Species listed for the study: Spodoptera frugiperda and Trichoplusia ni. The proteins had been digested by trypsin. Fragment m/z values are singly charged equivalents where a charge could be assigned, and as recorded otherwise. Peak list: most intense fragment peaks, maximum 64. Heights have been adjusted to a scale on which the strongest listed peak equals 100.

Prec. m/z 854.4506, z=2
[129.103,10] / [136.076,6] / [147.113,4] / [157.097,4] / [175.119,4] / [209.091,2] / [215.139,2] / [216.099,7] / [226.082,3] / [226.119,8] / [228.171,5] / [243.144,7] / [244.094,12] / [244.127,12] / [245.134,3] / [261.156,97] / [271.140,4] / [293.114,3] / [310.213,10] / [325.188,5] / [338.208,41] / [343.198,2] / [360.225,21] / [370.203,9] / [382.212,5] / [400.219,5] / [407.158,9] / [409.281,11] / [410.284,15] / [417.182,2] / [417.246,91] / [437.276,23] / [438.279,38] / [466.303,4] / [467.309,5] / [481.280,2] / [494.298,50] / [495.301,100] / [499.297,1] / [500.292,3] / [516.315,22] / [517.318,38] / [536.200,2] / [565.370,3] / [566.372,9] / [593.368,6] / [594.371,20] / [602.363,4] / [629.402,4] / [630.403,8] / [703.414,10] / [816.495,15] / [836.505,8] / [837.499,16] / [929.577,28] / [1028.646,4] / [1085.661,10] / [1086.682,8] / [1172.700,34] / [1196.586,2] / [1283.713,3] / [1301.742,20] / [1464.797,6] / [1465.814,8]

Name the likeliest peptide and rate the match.
NEYESGVLLTGELKR (almost certain, 99%)

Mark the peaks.
136.076  imm. Y
175.119  y1
216.099  a2
226.082  b2-H2O
244.094  b2
407.158  b3
536.200  b4
602.363  y5
703.414  y6
816.495  y7
929.577  y8
1028.646  y9
1085.661  y10
1172.700  y11
1301.742  y12
1464.797  y13